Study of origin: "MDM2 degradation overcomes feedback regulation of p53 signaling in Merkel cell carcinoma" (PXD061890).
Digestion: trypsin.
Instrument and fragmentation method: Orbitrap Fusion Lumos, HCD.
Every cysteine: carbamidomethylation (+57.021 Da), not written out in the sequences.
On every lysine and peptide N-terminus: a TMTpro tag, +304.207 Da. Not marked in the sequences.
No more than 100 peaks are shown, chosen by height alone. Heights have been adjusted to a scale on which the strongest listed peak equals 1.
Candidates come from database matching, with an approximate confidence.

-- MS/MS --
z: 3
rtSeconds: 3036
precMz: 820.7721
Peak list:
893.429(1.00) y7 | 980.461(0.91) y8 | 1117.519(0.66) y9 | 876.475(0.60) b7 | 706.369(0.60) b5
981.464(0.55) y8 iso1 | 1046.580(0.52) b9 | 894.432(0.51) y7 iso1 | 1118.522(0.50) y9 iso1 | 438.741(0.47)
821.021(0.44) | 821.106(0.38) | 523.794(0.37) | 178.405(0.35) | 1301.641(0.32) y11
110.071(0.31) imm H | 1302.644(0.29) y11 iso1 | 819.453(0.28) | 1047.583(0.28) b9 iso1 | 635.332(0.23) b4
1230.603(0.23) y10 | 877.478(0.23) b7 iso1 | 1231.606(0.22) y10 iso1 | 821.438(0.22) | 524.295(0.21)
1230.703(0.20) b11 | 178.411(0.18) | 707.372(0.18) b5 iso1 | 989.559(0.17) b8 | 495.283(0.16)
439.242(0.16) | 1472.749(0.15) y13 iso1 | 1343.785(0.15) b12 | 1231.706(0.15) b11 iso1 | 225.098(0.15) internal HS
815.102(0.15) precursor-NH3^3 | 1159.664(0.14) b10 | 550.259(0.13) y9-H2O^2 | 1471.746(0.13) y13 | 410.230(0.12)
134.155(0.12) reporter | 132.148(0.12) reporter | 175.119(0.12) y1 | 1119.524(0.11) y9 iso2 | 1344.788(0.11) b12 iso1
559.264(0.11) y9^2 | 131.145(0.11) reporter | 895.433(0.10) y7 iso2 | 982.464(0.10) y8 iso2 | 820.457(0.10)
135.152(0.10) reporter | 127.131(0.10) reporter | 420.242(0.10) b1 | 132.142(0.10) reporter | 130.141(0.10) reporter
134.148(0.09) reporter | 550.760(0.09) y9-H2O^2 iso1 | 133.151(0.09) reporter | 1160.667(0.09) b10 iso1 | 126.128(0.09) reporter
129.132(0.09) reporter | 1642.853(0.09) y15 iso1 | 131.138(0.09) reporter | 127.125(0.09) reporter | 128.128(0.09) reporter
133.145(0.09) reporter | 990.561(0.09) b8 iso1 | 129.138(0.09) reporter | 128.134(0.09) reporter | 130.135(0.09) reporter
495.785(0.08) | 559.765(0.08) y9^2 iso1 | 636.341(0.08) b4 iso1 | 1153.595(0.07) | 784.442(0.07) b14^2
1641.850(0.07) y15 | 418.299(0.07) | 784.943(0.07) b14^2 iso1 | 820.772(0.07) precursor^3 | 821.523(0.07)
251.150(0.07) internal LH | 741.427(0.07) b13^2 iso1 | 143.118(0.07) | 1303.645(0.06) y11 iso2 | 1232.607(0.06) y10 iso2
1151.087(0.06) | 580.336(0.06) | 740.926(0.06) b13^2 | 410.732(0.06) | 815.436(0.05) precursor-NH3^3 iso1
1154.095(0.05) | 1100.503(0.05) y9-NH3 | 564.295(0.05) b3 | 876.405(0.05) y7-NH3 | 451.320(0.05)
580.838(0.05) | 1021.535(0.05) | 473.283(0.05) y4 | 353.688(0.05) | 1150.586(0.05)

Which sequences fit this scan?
{"DSGAALGLGIALHSPCYAQVR": 0.99}

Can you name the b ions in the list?
b1, b3, b4, b5, b7, b8, b9, b10, b11, b12, b13 and b14.

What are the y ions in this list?
y1, y4, y7, y8, y9, y10, y11, y13 and y15.

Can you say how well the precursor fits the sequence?
Referenced to the computed m/z of 820.7711, the error is +1.2 ppm.

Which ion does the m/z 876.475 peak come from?
You are looking at b7 at m/z 876.475, which corresponds to the first 7 residues (DSGAALG), charge 1+.